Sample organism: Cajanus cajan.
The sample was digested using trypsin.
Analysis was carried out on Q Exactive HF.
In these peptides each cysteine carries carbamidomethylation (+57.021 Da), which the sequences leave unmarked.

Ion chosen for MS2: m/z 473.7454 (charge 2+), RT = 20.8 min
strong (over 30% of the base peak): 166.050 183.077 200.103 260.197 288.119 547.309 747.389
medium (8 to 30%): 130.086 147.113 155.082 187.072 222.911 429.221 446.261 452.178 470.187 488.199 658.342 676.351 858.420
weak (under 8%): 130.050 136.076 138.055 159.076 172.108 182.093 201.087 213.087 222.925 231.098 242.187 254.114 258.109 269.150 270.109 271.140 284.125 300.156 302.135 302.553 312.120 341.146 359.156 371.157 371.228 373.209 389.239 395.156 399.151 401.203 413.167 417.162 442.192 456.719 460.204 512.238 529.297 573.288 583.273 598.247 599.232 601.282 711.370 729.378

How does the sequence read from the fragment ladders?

With m/z 473.7454 and charge 2+, the precursor has a neutral mass of 945.476 Da.

y fragments, read from the C-terminus, starting with one water and one proton (19.018):
y1 147.113: +128.095 = K
y2 260.197: +113.084 = L/I
y3 389.239: +129.042 = E
y4 446.261: +57.022 = G
y5 547.309: +101.048 = T
y6 676.351: +129.042 = E
y7 747.389: +71.038 = A
Gap between the last y ion and the whole peptide (MH+): 199.09 = a gap, perhaps A + Q

Reading the b ions from the N-terminus, with a proton (1.007) as the start:
b2 200.103: +199.096 = a gap, perhaps A + Q
b3 271.140: +71.037 = A

Reading, N- to C-terminus: <gap 199.096>AETGELK (unresolved stretches are given as masses). Mass does not tell L from I, so L stands for either.

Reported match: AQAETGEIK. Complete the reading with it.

AQ accounts for the 199.096 gap (calc. 199.096).
Whole peptide: calculated 945.477 Da, measured 945.476.

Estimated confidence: 99%
Ions assigned: y1-NH3+ 130.09, y1+ 147.11, internal-TG 159.08, a2+ 172.11, b2-H2O+ 182.09, b2-NH3+ 183.08, internal-GE 187.07, b2+ 200.10, internal-AE 201.09, internal-ET-H2O 213.09, internal-ET 231.10, y2-H2O+ 242.19, b3-NH3+ 254.11, y2+ 260.20, internal-ETG-H2O 270.11, b3+ 271.14, internal-AET-H2O 284.13, internal-ETG 288.12, internal-GEI 300.16, internal-AET 302.14, internal-AETG 359.16, y3-H2O+ 371.23, y3+ 389.24, internal-TGEI 401.20, internal-ETGE 417.16, y8-H2O++ 429.22, y4+ 446.26, y5-H2O+ 529.30, y5+ 547.31, y6-H2O+ 658.34, y6+ 676.35, y7-H2O+ 729.38, y7+ 747.39, y8-NH3+ 858.42